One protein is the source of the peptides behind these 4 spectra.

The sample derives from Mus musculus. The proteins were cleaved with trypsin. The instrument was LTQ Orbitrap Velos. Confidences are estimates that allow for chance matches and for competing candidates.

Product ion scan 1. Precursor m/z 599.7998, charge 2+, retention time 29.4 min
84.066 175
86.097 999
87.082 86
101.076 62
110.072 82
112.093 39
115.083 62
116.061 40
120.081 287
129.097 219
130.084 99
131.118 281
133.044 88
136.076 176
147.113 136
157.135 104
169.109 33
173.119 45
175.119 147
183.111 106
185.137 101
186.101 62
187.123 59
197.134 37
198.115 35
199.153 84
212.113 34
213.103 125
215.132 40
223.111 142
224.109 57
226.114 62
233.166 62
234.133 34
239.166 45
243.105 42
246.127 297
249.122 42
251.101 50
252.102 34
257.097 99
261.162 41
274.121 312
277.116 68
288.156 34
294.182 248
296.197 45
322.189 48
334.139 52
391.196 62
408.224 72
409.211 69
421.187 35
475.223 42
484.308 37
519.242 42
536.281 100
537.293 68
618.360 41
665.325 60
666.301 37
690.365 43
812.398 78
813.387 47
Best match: IC(+57.02)LFEGANFK 0.99
Peak assignments:
- y1, 147.113
- y2, 294.182
- y3, 408.224
- y5, 536.281
- y6, 665.325
- y7, 812.398
- b2, 274.121
- y3-NH3, 391.196
- a2, 246.127
- int FE-CO, 249.122
- int FE, 277.116
- int FEG, 334.139
- int C(+57.02)LF, 421.187
- imm(L/I), 86.097
- imm(F), 120.081
- imm(C(cam)), 133.044

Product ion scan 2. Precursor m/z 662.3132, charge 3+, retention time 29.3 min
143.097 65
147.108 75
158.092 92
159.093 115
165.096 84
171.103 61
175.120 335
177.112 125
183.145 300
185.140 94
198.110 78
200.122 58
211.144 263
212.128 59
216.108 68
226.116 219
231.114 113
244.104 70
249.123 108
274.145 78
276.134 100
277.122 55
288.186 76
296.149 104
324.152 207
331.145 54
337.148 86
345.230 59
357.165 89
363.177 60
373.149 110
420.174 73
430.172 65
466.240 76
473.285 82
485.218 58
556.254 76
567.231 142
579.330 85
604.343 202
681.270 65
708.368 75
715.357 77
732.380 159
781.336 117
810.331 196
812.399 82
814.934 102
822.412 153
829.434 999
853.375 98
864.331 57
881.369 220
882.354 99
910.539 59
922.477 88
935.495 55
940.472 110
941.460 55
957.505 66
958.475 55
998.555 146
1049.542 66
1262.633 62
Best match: HWNEWGAFQPQMQAVR 0.99
Peak assignments:
- y1, 175.120
- y3, 345.230
- y4, 473.285
- y6, 732.380
- y7, 829.434
- y8, 957.505
- b4, 567.231
- b6, 810.331
- b7, 881.369
- y1-NH3, 158.092
- y6-NH3, 715.357
- y7-NH3, 812.399
- y8-NH3, 940.472
- b3-H2O, 420.174
- b7-NH3, 864.331
- a2, 296.149
- a7, 853.375
- int GAF, 276.134
- int MQA, 331.145
- int EWG, 373.149
- int WNE, 430.172
- int QPQM, 485.218
- int PQMQA, 556.254
- imm(W), 159.093

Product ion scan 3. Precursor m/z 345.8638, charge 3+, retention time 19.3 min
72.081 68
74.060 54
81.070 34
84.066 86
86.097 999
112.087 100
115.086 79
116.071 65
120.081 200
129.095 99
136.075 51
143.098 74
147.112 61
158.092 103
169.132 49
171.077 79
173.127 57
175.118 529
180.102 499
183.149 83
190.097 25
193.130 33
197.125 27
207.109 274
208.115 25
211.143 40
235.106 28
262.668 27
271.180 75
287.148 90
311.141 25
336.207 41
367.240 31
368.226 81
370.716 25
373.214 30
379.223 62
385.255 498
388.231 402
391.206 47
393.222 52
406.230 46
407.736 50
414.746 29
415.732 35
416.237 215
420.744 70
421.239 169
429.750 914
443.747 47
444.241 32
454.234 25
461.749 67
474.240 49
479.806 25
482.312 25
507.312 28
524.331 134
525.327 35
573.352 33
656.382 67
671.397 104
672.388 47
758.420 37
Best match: LM(+15.99)SFRPIR 0.95
Peak assignments:
- y1, 175.118
- y3, 385.255
- y3^2, 193.130
- y4^2, 271.180
- y6^2, 388.231
- y7^2, 461.749
- y1-NH3, 158.092
- y3-NH3, 368.226
- y4-NH3, 524.331
- y4-NH3^2, 262.668
- y5-NH3, 671.397
- y6-H2O^2, 379.223
- y7-CH4SO^2, 429.750
- int PI-CO, 183.149
- int PI, 211.143
- int SF, 235.106
- int SFR, 391.206
- imm(L/I), 86.097
- imm(R-NH3), 112.087
- imm(F), 120.081

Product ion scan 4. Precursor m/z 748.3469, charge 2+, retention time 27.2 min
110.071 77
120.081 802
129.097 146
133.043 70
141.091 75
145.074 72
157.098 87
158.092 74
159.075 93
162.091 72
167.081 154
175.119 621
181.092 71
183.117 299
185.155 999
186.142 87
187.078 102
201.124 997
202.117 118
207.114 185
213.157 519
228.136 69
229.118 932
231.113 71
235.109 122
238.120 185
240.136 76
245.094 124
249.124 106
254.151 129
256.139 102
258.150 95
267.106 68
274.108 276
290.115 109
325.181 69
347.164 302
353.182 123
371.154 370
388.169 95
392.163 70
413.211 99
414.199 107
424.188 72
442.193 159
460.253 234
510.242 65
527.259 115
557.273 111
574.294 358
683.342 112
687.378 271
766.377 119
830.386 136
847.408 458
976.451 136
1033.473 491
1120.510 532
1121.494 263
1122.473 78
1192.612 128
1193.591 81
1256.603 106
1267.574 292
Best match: VEFSGEC(+57.02)LNLGDR 0.99
Peak assignments:
- y1, 175.119
- y3, 347.164
- y4, 460.253
- y5, 574.294
- y6, 687.378
- y7, 847.408
- y8, 976.451
- y9, 1033.473
- y10, 1120.510
- y11, 1267.574
- b2, 229.118
- y1-NH3, 158.092
- y5-NH3, 557.273
- y7-NH3, 830.386
- a2, 201.124
- int FS-CO, 207.114
- int LN, 228.136
- int FS, 235.109
- imm(F), 120.081
- imm(C(cam)), 133.043

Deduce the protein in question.
Beta-crystallin B1 (Crybb1, Q9WVJ5).

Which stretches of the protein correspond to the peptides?
VEFSGECLNLGDR (72-84), LMSFRPIR (134-141), ICLFEGANFK (149-158), HWNEWGAFQPQMQAVR (213-228).

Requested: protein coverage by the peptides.
Coverage by residue: 47 of 250 (19%).